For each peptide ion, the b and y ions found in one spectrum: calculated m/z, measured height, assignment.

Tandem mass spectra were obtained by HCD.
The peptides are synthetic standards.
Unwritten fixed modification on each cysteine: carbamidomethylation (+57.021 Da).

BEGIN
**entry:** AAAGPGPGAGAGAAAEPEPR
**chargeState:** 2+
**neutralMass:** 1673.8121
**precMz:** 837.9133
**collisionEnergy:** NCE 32
143.081 : 8.7% "b2"
175.119 : 5.2% "y1"
214.119 : 4.2% "b3"
271.140 : 10.8% "b4"
272.172 : 78.9% "y2"
368.193 : 4.0% "b5"
401.214 : 1.5% "y3"
425.214 : 14.0% "b6"
498.267 : 83.8% "y4"
522.267 : 2.5% "b7"
548.773 : 0.9% "y12(2+)"
579.289 : 7.9% "b8"
625.810 : 64.4% "y14(2+)"
627.310 : 15.1% "y5"
650.326 : 9.6% "b9"
654.321 : 10.6% "y15(2+)"
698.347 : 20.6% "y6"
702.847 : 100.0% "y16(2+)"
707.347 : 7.0% "b10"
731.358 : 31.8% "y17(2+)"
766.876 : 4.6% "y18(2+)"
769.384 : 24.9% "y7"
778.384 : 6.3% "b11"
835.406 : 3.0% "b12"
840.421 : 11.3% "y8"
897.442 : 50.1% "y9"
906.443 : 2.0% "b13"
968.480 : 22.7% "y10"
977.480 : 1.5% "b14"
1025.501 : 87.2% "y11"
1048.517 : 0.8% "b15"
1096.538 : 21.7% "y12"
1153.560 : 17.2% "y13"
1177.560 : 1.3% "b16"
1250.612 : 50.1% "y14"
1307.634 : 23.8% "y15"
1404.687 : 12.2% "y16"
1461.708 : 4.1% "y17"
END

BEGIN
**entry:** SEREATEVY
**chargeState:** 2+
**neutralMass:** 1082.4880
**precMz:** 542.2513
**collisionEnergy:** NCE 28
182.081 : 77.5% "y1"
281.150 : 12.7% "y2"
337.659 : 1.9% "b6(2+)"
373.183 : 1.0% "b3"
402.180 : 37.9% "b7(2+)"
451.714 : 17.4% "b8(2+)"
502.226 : 1.2% "b4"
573.263 : 4.1% "b5"
674.310 : 5.4% "b6"
803.353 : 100.0% "b7"
902.421 : 88.1% "b8"
END

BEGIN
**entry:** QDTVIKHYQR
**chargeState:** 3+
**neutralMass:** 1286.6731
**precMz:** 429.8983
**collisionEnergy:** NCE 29
175.119 : 22.1% "y1"
244.093 : 3.7% "b2"
302.154 : 88.3% "y4(2+)"
303.178 : 15.2% "y2"
366.201 : 43.2% "y5(2+)"
422.743 : 54.4% "y6(2+)"
466.241 : 82.5% "y3"
472.277 : 24.9% "y7(2+)"
522.801 : 24.8% "y8(2+)"
580.315 : 17.2% "y9(2+)"
603.300 : 100.0% "y4"
731.395 : 32.1% "y5"
844.479 : 9.0% "y6"
END

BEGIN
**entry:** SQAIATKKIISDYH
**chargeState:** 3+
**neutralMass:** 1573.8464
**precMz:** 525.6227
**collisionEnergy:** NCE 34
156.077 : 100.0% "y1"
216.098 : 82.2% "b2"
287.135 : 32.8% "b3"
317.645 : 0.7% "y5(2+)"
319.140 : 56.2% "y2"
374.187 : 0.3% "y6(2+)"
400.219 : 2.1% "b4"
434.167 : 6.0% "y3"
438.235 : 3.8% "y7(2+)"
471.256 : 0.4% "b5"
502.282 : 5.3% "y8(2+)"
521.199 : 23.1% "y4"
527.835 : 0.4% "b10(2+)"
552.806 : 7.3% "y9(2+)"
588.325 : 20.4% "y10(2+)"
628.864 : 0.9% "b12(2+)"
634.283 : 20.3% "y5"
644.867 : 13.2% "y11(2+)"
680.385 : 37.0% "y12(2+)"
744.414 : 0.9% "y13(2+)"
747.367 : 14.2% "y6"
828.494 : 1.3% "b8"
875.462 : 10.9% "y7"
941.578 : 0.5% "b9"
1003.557 : 3.6% "y8"
1104.605 : 2.5% "y9"
1175.642 : 3.0% "y10"
1288.726 : 0.3% "y11"
END

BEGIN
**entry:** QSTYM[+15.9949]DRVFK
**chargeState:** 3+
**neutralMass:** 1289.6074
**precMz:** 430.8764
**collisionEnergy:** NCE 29
147.113 : 44.6% "y1"
197.128 : 3.1% "y3(2+)"
216.098 : 2.6% "b2"
275.179 : 6.7% "y4(2+)"
294.181 : 25.5% "y2"
332.692 : 14.2% "y5(2+)"
406.210 : 55.5% "y6(2+)"
487.742 : 100.0% "y7(2+)"
538.266 : 37.7% "y8(2+)"
549.351 : 9.1% "y4"
572.758 : 16.5% "b9(2+)"
581.782 : 17.5% "y9(2+)"
664.378 : 17.9% "y5"
811.413 : 17.2% "y6"
974.476 : 2.5% "y7"
END

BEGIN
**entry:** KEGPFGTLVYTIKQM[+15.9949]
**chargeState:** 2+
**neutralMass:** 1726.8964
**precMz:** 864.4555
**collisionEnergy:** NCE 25
166.053 : 18.1% "y1"
258.145 : 6.4% "b2"
294.112 : 88.8% "y2"
315.166 : 7.6% "b3"
422.207 : 100.0% "y3"
535.291 : 20.9% "y4"
559.287 : 10.4% "b5"
597.314 : 5.4% "b11(2+)"
616.309 : 7.5% "b6"
636.339 : 38.8% "y5"
707.376 : 6.9% "y12(2+)"
717.357 : 11.4% "b7"
717.903 : 8.3% "b13(2+)"
735.887 : 22.3% "y13(2+)"
781.932 : 95.1% "b14(2+)"
799.402 : 50.9% "y6"
800.408 : 27.2% "y14(2+)"
830.441 : 18.3% "b8"
898.470 : 21.7% "y7"
929.509 : 48.3% "b9"
1011.554 : 13.9% "y8"
1092.572 : 26.3% "b10"
1112.602 : 4.5% "y9"
1169.623 : 9.7% "y10"
1193.620 : 16.3% "b11"
1306.704 : 43.5% "b12"
1434.799 : 20.6% "b13"
END

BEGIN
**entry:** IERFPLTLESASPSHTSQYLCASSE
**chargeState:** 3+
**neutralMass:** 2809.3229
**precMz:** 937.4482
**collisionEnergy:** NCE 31
148.060 : 78.7% "y1"
235.092 : 100.0% "y2"
243.134 : 15.6% "b2"
322.124 : 30.4% "y3"
393.162 : 11.7% "y4"
399.235 : 21.4% "b3"
485.790 : 11.0% "b8(2+)"
546.303 : 12.0% "b4"
550.311 : 8.7% "b9(2+)"
553.192 : 27.5% "y5"
593.827 : 10.3% "b10(2+)"
666.276 : 12.8% "y6"
756.440 : 18.4% "b6"
829.340 : 5.4% "y7"
833.433 : 16.4% "b15(2+)"
857.488 : 32.5% "b7"
883.957 : 21.4% "b16(2+)"
970.572 : 16.6% "b8"
991.503 : 97.8% "b18(2+)"
1073.034 : 63.7% "b19(2+)"
1099.615 : 30.3% "b9"
1129.576 : 24.2% "b20(2+)"
1209.592 : 9.4% "b21(2+)"
1257.684 : 19.3% "b11"
1344.716 : 41.2% "b12"
1528.801 : 8.8% "b14"
1665.859 : 5.9% "b15"
END

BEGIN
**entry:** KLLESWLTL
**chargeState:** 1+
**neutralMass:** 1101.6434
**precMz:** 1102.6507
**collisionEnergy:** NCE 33
242.186 : 5.3% "b2"
355.270 : 22.8% "b3"
484.313 : 38.2% "b4"
571.345 : 29.4% "b5"
757.424 : 81.2% "b6"
870.508 : 100.0% "b7"
971.556 : 45.2% "b8"
END

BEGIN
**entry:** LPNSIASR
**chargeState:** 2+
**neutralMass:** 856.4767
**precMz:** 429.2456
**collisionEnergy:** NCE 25
175.119 : 0.7% "y1"
211.144 : 4.5% "b2"
223.640 : 0.1% "y4(2+)"
262.151 : 1.1% "y2"
267.156 : 0.1% "y5(2+)"
324.177 : 0.8% "y6(2+)"
325.187 : 1.1% "b3"
333.188 : 7.1% "y3"
372.704 : 100.0% "y7(2+)"
412.219 : 1.6% "b4"
446.272 : 4.6% "y4"
525.303 : 0.4% "b5"
533.304 : 9.8% "y5"
596.340 : 0.2% "b6"
647.347 : 19.8% "y6"
683.372 : 0.1% "b7"
744.400 : 9.1% "y7"
END

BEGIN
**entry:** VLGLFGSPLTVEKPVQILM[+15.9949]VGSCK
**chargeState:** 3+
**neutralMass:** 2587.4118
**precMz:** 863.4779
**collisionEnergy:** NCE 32
147.113 : 16.4% "y1"
213.160 : 56.8% "b2"
270.181 : 100.0% "b3"
307.143 : 11.2% "y2"
383.265 : 17.8% "b4"
394.175 : 10.0% "y3"
451.197 : 31.4% "y4"
550.265 : 10.9% "y5"
688.375 : 9.6% "y12(2+)"
810.385 : 19.0% "y7"
958.023 : 50.5% "y17(2+)"
1001.539 : 12.4% "y18(2+)"
1030.050 : 24.0% "y19(2+)"
1051.527 : 11.8% "y9"
1103.584 : 40.2% "y20(2+)"
1188.637 : 25.3% "y22(2+)"
1247.649 : 45.4% "y11"
1375.744 : 11.8% "y12"
END

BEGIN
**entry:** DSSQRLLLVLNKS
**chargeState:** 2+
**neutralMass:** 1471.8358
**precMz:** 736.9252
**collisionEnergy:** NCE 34
106.050 : 1.5% "y1"
203.066 : 3.4% "b2"
234.145 : 51.8% "y2"
344.175 : 4.0% "b6(2+)"
348.188 : 27.5% "y3"
400.717 : 11.4% "b7(2+)"
457.259 : 15.5% "b8(2+)"
461.272 : 16.0% "y4"
506.793 : 4.1% "b9(2+)"
560.340 : 6.3% "y5"
563.335 : 1.1% "b10(2+)"
574.258 : 12.0% "b5"
635.896 : 0.9% "y11(2+)"
673.424 : 2.2% "y6"
679.412 : 3.6% "y12(2+)"
684.404 : 0.8% "b12(2+)"
687.342 : 13.4% "b6"
800.426 : 37.2% "b7"
913.510 : 79.8% "b8"
1012.579 : 100.0% "b9"
1125.663 : 50.9% "b10"
1239.706 : 38.0% "b11"
END

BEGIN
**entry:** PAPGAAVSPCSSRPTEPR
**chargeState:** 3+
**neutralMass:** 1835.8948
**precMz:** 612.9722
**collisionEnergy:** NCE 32
169.097 : 21.5% "b2"
175.119 : 2.4% "y1"
266.150 : 0.5% "b3"
272.172 : 54.5% "y2"
323.171 : 1.8% "b4"
394.208 : 1.8% "b5"
465.244 : 3.7% "y8(2+)"
465.246 : 3.7% "b6"
564.314 : 1.1% "b7"
593.785 : 18.6% "y10(2+)"
599.315 : 4.5% "y5"
637.301 : 55.5% "y11(2+)"
686.836 : 49.1% "y12(2+)"
722.354 : 46.7% "y13(2+)"
757.873 : 38.1% "y14(2+)"
783.372 : 1.1% "b16(2+)"
786.383 : 92.2% "y15(2+)"
834.910 : 100.0% "y16(2+)"
870.428 : 10.1% "y17(2+)"
END

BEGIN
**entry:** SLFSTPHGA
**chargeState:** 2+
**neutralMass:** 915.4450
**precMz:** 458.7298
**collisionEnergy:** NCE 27
147.076 : 1.2% "y2"
201.123 : 43.4% "b2"
284.135 : 10.3% "y3"
285.138 : 1.0% "y6(2+)"
348.192 : 3.6% "b3"
358.672 : 11.4% "y7(2+)"
381.188 : 34.2% "y4"
415.214 : 0.8% "y8(2+)"
435.224 : 0.7% "b4"
482.236 : 12.2% "y5"
569.268 : 39.5% "y6"
716.336 : 100.0% "y7"
829.420 : 0.6% "y8"
END

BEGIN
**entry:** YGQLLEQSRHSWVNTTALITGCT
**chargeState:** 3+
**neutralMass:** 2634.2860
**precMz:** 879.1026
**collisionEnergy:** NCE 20
120.066 : 3.6% "y1"
280.096 : 29.9% "y2"
337.118 : 11.1% "y3"
438.165 : 40.8% "y4"
551.249 : 12.2% "y5"
575.319 : 2.3% "b5"
664.333 : 6.4% "y6"
743.365 : 5.7% "b12(2+)"
792.900 : 5.1% "b13(2+)"
849.921 : 3.2% "b14(2+)"
900.445 : 3.5% "b15(2+)"
937.466 : 2.3% "y9"
950.969 : 8.5% "b16(2+)"
986.487 : 46.6% "b17(2+)"
1043.029 : 91.7% "b18(2+)"
1099.571 : 100.0% "b19(2+)"
1150.095 : 31.4% "b20(2+)"
1150.577 : 34.2% "y11"
1178.606 : 26.3% "b21(2+)"
1212.612 : 3.6% "b10"
1258.621 : 3.5% "b22(2+)"
END